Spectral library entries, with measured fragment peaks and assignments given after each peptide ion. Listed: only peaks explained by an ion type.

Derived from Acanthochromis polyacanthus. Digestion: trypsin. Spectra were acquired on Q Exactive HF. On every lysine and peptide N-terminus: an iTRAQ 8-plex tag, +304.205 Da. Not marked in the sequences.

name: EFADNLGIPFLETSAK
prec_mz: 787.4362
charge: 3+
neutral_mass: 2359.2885
mz_values: [1196.675, 1164.616, 1147.583, 1136.621, 1099.631, 1051.535, 1034.500, 994.513, 966.511, 952.562, 881.430, 863.419, 839.476, 821.458, 767.385, 710.432, 692.423, 652.359, 624.360, 609.384, 581.321, 553.323, 522.353, 487.254, 451.316, 434.252, 390.201, 358.213, 305.210, 261.159, 245.128, 243.134, 233.165, 230.077, 217.133, 215.140]
intensity_values: [22, 41, 2, 12, 5, 91, 7, 19, 6, 18, 44, 2, 25, 9, 28, 39, 2, 14, 2, 29, 15, 4, 31, 19, 51, 30, 2, 32, 15, 5, 100, 10, 8, 4, 76, 4]
ann: ["y8", "b8", "b8-NH3", "a8", "y7", "b7", "b7-NH3", "b6", "a6", "y6", "b5", "b5-H2O", "y5", "y5-H2O", "b4", "y4", "y4-H2O", "b3", "a3", "y3", "b2", "a2", "y2", "int(PFLE)", "y1", "b1", "int(FLE)", "int(IPF)", "whole tag", "int(FL)", "int(PF)", "int(LE)", "int(FL-CO)", "int(DN)", "int(PF-CO)", "int(LE-CO)"]
Confidence: high

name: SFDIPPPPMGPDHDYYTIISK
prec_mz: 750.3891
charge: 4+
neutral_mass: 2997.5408
mz_values: [1028.615, 865.557, 864.472, 767.422, 764.509, 739.424, 654.338, 651.433, 595.255, 538.348, 451.316, 392.241, 305.210, 195.112, 167.118, 136.075, 110.071]
intensity_values: [2, 2, 2, 49, 5, 7, 100, 23, 2, 47, 41, 9, 16, 3, 2, 7, 23]
ann: ["y6", "y5", "b5", "b4", "y4", "a4", "b3", "y3", "int(PPMGPD)", "y2", "y1", "b1", "whole tag", "int(PP)", "int(PP-CO)", "Imm-Y", "Imm-H"]
Confidence: high

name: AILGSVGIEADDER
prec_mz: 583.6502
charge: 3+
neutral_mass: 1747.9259
mz_values: [904.396, 902.554, 847.368, 746.465, 734.296, 728.452, 659.440, 605.251, 602.414, 534.214, 489.332, 461.333, 419.186, 376.247, 305.210, 304.161, 286.149, 175.119, 112.087, 102.055]
intensity_values: [45, 18, 8, 20, 36, 30, 18, 24, 9, 11, 74, 8, 32, 72, 30, 84, 8, 100, 10, 11]
ann: ["y8", "b7", "y7", "b5", "y6", "b5-H2O", "b4", "y5", "b3", "y4", "b2", "a2", "y3", "b1", "whole tag", "y2", "y2-H2O", "y1", "Imm-R-NH3", "Imm-E"]
Confidence: high

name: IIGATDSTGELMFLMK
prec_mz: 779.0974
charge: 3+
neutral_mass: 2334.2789
mz_values: [1362.723, 1249.652, 1120.597, 1086.645, 1063.593, 973.551, 962.545, 875.506, 842.506, 760.484, 695.440, 659.434, 588.399, 582.355, 531.376, 451.315, 418.293, 390.297, 305.210, 288.118, 279.115, 251.120, 245.130, 217.137, 187.071, 104.053, 102.055]
intensity_values: [4, 36, 5, 4, 9, 9, 9, 19, 27, 5, 32, 15, 10, 61, 29, 100, 68, 4, 35, 5, 4, 8, 8, 5, 15, 16, 16]
ann: ["b11", "b10", "b9", "y6", "b8", "y5", "b7", "b6", "y4", "b5", "y3", "b4", "b3", "y2", "b2", "y1", "b1", "a1", "whole tag", "int(ATD)", "int(MF)", "int(MF-CO)", "int(LM)", "int(LM-CO)", "int(GE)", "Imm-M", "Imm-E"]
Confidence: high

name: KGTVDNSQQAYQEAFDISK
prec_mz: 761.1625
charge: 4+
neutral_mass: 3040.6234
mz_values: [1113.604, 984.562, 965.013, 913.528, 900.985, 819.454, 783.943, 766.460, 737.513, 719.911, 655.878, 651.432, 555.341, 538.348, 451.316, 421.171, 369.259, 363.166, 334.140, 329.146, 305.211, 292.129, 263.103, 258.108, 257.126, 240.098, 235.107, 230.114, 219.112, 207.113, 201.124, 201.087, 200.103, 191.118, 172.108, 136.076, 102.055, 101.071]
intensity_values: [7, 10, 4, 20, 5, 24, 16, 33, 7, 11, 6, 34, 5, 100, 42, 9, 5, 5, 9, 12, 12, 23, 13, 31, 4, 9, 8, 4, 5, 10, 10, 6, 4, 8, 4, 89, 7, 28]
ann: ["y7", "y6", "b12++", "y5", "b11++", "b10++", "b9++", "y4", "b1", "b8++", "b7++", "y3", "b5++", "y2", "y1", "int(YQE)", "b1++", "int(QAY)", "int(AFD)", "int(VDN)", "whole tag", "int(YQ)", "int(FD)", "int(QE)", "int(QQ)", "int(QE-H2O)", "int(AY)", "int(QE-CO)", "int(AF)", "int(AY-CO)", "int(TV)", "int(EA)", "int(QA)", "int(AF-CO)", "int(QA-CO)", "Imm-Y", "Imm-E", "Imm-Q"]
Confidence: high

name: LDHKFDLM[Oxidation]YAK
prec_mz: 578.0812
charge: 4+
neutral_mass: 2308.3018
mz_values: [1060.568, 832.457, 768.451, 695.400, 685.415, 670.384, 533.322, 522.352, 451.315, 418.293, 335.692, 305.210, 261.125, 136.076, 110.072]
intensity_values: [3, 3, 9, 4, 28, 8, 65, 42, 66, 19, 8, 36, 3, 54, 100]
ann: ["y6", "y4", "y4-CH4SO", "int(KFD)", "y3", "b3", "b2", "y2", "y1", "b1", "b3++", "whole tag", "int(LM[Oxidation])", "Imm-Y", "Imm-H"]
Confidence: high